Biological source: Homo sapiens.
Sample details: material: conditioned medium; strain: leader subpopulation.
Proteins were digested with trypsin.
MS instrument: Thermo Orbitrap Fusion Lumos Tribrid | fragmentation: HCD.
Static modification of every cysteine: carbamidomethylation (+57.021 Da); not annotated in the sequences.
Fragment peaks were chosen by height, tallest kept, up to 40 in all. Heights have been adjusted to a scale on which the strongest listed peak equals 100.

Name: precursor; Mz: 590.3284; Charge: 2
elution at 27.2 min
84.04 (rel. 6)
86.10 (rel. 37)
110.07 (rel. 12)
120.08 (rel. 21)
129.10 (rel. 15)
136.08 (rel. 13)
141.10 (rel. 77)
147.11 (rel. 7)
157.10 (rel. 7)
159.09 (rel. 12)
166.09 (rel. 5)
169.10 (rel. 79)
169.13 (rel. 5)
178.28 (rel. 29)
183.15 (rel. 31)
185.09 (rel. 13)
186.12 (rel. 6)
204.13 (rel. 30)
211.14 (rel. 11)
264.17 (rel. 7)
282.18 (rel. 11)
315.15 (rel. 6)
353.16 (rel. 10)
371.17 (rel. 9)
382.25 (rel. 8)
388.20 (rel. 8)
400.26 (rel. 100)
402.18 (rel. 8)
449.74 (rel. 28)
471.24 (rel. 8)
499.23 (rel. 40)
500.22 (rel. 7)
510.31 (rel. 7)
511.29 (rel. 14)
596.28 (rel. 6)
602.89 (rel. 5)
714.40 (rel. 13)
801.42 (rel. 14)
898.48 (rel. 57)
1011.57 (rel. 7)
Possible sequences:
- APLPSWQPVGK [0.99]
Mods: none
Formula: C56H86N14O14
Calculated monoisotopic mass: 1178.6448 Da
Backbone bonds with an ion: 7 of 10
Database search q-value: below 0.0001
Observed mass: 1178.642 Da
Termini: one end was not made by the enzyme
Order not fixed by the main ion series: A1-P2, W6-Q7, P8-V9
Annotation:
147.11 y1
204.13 y2
400.26 y4
714.40 y6
801.42 y7
898.48 y8
449.74 y8++
1011.57 y9
169.10 b2
282.18 b3
129.10 y1-H2O
186.12 y2-H2O
382.25 y4-H2O
511.29 y5-NH3
264.17 b3-H2O
141.10 a2
157.10 VG internal
183.15 PL-CO internal
185.09 PS internal
211.14 PL internal
315.15 WQ internal
353.16 PSW-H2O internal
371.17 PSW internal
402.18 SWQ internal
499.23 PSWQ internal
596.28 PSWQP internal
84.04 Q-NH3 immonium
86.10 L/I immonium
159.09 W immonium